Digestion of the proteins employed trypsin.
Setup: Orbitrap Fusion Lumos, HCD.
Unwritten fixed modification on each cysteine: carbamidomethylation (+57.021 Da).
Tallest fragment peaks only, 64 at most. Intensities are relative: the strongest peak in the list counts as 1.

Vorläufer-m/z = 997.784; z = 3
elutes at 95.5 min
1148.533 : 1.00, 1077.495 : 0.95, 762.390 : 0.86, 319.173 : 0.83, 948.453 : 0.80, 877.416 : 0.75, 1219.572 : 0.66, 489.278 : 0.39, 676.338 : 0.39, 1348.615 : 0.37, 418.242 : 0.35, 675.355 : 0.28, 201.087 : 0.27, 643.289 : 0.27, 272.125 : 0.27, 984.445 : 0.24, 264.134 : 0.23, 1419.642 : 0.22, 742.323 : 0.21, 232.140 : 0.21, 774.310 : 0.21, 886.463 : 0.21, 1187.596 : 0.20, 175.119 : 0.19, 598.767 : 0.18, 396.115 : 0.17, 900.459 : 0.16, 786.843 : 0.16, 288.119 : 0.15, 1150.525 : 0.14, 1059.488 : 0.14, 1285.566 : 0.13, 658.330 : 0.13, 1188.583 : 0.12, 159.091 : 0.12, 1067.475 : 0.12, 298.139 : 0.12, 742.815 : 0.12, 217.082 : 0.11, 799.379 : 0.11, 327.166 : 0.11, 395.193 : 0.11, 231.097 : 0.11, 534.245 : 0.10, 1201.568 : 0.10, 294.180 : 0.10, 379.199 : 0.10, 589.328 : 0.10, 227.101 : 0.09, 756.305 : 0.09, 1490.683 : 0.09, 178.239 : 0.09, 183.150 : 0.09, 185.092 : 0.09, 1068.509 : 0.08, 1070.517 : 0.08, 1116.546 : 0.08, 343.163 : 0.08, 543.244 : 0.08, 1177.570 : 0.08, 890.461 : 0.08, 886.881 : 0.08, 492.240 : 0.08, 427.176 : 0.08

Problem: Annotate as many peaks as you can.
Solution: 175.119 y1+ +R | 232.140 y2+ +G | 319.173 y3+ +S | 418.242 y4+ +V | 489.278 y5+ +A | 675.355 y6+ +W | 762.390 y7+ +S | 877.416 y8+ +D | 948.453 y9+ +A | 1077.495 y10+ +E | 1148.533 y11+ +A | 1219.572 y12+ +A | 1348.615 y13+ +E | 1419.642 y14+ +A | 1490.683 y15+ +A | 1201.568 y24++ | 396.115 b3+ +LDS(ph) | 774.310 b7+ | 984.445 b9+ +PI | 1285.566 b12+ +TEA | 658.330 y6-NH3+ | 1059.488 y10-H2O+ | 298.139 b3-H3PO4+ | 395.193 b4-H3PO4+ | 492.240 b5-H3PO4+ | 676.338 b7-H3PO4+ | 756.305 b7-H2O+ | 886.463 b9-H3PO4+ | 1067.475 b10-H2O+ | 1116.546 b11-H3PO4+ | 1187.596 b12-H3PO4+ | 185.092 internal PS | 201.087 internal EA | 217.082 internal SE | 231.097 internal TE | 272.125 internal EAA | 288.119 internal EAS | 343.163 internal AAEA | 379.199 internal PPPS | 159.091 imm(W)

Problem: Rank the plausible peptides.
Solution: {"LDS(ph)PPPSPITEASEAAEAAEADSWAVSGR": 0.95}

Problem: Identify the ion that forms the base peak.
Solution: That peak, m/z 1148.533, is y11+: the last 11 residues (AEADSWAVSGR), charge 1+.

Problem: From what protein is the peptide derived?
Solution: 182 kDa tankyrase-1-binding protein (Tnks1bp1, P58871), residues 494 to 522.

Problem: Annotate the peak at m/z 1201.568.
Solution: m/z 1201.568 is assigned as y24++, that is, the last 24 residues (PSPITEASEAAEAAEADSWAVSGR), charge 2+.

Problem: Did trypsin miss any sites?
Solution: Count: 0.